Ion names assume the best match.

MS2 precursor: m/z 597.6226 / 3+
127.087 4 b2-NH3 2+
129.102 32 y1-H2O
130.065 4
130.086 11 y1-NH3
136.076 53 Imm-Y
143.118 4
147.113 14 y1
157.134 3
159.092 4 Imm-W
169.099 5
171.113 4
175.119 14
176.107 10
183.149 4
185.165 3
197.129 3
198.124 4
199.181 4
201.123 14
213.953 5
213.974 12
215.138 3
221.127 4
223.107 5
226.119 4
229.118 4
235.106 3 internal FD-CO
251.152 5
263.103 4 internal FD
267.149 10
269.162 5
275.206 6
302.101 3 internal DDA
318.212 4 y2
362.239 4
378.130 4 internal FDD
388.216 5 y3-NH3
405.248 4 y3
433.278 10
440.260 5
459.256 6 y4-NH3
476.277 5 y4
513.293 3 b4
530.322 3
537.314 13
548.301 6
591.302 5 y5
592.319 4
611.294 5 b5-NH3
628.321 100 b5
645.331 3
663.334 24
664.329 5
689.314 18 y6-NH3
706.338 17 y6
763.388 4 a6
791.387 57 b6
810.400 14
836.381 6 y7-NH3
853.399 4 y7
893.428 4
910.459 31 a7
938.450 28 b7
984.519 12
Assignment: RLWGDYFFDDASK[Carbamyl]K (prob. 0.85)
Precursor error: +2.0 ppm | Explained intensity: 64% | Bonds covered: 10 of 13 | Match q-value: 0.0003 | Protein's organism: Dreissena polymorpha | Precursor neutral mass: 1789.846 Da

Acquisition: The sample derives from Dreissena polymorpha. Protease used: trypsin. MS instrument: Q Exactive.